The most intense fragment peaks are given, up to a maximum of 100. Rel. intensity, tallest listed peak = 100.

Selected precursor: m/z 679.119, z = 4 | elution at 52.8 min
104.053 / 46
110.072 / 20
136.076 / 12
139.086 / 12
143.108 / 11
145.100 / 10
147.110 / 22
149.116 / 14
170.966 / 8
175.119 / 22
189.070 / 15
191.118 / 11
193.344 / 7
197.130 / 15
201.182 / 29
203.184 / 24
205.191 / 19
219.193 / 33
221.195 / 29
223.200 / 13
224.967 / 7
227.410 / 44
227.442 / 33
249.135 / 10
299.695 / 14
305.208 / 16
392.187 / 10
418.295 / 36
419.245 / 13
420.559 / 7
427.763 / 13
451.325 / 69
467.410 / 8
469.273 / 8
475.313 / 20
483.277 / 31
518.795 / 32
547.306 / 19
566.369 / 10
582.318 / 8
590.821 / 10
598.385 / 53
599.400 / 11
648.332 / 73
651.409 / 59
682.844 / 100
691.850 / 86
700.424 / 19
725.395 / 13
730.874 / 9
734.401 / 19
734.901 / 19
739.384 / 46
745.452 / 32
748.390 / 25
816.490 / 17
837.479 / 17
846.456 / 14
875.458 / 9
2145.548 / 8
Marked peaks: M immonium at 104.053 | H immonium at 110.072 | int. GM at 189.070 | y2^2+ at 299.695 | b1 at 418.295 | b5^2+ at 419.245 | b2 at 475.313 | b6^2+ at 483.277 | b7^2+ at 518.795 | b8^2+ at 547.306 | b9^2+ at 590.821 | y2 at 598.385 | b10^2+ at 648.332 | b11-H2O^2+ at 682.844 | b11^2+ at 691.850 | b4 at 700.424 | b12-H2O^2+ at 739.384 | y3 at 745.452 | b12^2+ at 748.390 | y4 at 816.490 | b5 at 837.479 | b14-H2O^2+ at 846.456 | b15-NH3^2+ at 875.458
Leading candidate: (+304.21)-IGPQHQAGSDSLLTGMAFFK(+304.21)
Probability: 99%
Modified residues: an iTRAQ 8-plex tag on the N-terminus and an iTRAQ 8-plex tag on K20
Elemental formula: C108[13C]14H193N31[15N]2O34S
Explained intensity: 53%
Bond coverage: 14 of 19
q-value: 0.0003

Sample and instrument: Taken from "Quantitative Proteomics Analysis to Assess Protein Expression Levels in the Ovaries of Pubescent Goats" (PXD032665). Origin (species): Capra hircus. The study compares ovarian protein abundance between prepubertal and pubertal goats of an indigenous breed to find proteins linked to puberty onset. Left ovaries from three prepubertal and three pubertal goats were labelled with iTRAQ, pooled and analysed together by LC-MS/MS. The peptides result from digestion with trypsin. Acquired on Q Exactive HF.